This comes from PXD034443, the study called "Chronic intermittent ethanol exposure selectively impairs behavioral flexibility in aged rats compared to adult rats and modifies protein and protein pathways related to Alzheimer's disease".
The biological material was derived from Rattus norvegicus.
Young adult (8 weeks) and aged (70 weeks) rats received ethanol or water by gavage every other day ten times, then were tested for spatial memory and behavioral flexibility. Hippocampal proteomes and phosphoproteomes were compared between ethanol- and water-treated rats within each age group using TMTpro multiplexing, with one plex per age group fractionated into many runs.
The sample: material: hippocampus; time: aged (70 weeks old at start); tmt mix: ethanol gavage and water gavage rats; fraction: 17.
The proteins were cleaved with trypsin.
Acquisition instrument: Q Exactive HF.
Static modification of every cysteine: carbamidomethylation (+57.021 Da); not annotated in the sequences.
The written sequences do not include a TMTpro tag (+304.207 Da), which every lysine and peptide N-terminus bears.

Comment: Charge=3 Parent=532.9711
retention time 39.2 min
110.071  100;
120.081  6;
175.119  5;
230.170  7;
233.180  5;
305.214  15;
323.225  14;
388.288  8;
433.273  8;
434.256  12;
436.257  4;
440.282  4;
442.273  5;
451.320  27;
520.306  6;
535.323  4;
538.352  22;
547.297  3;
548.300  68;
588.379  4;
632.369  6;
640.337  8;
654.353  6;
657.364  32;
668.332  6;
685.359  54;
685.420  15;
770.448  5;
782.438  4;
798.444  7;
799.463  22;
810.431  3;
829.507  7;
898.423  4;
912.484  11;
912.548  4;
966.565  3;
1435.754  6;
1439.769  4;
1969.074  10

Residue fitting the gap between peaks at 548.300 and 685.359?
Here the gap is 137.059, a match for histidine (H) with its residue mass of 137.059.

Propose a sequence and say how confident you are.
* ENHLNFSK: 99%

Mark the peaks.
immonium H = 110.071; immonium F = 120.081; whole tag = 305.214; b1 = 434.256; y1 = 451.320; a2 = 520.306; y2 = 538.352; b2 = 548.300; a3 = 657.364; b3-NH3 = 668.332; b3 = 685.359; y3 = 685.420; a4 = 770.448; y4-NH3 = 782.438; b4 = 798.444; y4 = 799.463; b5 = 912.484; y5 = 912.548

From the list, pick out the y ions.
y1, y2, y3, y4 and y5.